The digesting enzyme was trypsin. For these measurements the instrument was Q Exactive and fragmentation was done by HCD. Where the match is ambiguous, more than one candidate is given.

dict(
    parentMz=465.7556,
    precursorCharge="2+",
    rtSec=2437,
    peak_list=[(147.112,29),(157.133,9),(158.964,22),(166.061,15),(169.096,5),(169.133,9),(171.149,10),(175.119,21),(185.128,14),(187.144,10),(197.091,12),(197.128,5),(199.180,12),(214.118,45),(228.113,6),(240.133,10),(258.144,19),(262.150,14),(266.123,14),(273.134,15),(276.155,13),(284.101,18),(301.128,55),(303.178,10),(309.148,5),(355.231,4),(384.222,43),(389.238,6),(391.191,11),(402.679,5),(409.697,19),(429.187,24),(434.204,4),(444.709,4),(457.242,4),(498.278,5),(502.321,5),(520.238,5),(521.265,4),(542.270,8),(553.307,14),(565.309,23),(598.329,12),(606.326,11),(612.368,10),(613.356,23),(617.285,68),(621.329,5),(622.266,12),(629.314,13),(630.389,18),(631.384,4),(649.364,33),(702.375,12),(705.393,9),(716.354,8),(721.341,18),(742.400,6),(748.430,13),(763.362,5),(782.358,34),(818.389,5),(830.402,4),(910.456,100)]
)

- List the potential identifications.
  YHQLLEK - 0.99

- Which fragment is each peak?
  y1 at 147.11 | y2-H2O at 258.14 | a2 at 273.13 | y2 at 276.16 | b2 at 301.13 | int. QLL at 355.23 | y6++ at 384.22 | y3 at 389.24 | b3 at 429.19 | precursor-NH3++ at 457.24 | y4 at 502.32 | b4 at 542.27 | y5-H2O at 612.37 | y5-NH3 at 613.36

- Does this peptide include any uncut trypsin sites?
  Zero missed sites.

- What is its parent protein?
  Methionine--tRNA ligase, cytoplasmic (Mars1, D3Z941), residues 694 to 700.

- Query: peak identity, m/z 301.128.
  The peak at m/z 301.128 belongs to b2, i.e. the first 2 residues (YH), charge 1+.

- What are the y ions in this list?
  y1, y2, y3, y4 and y6.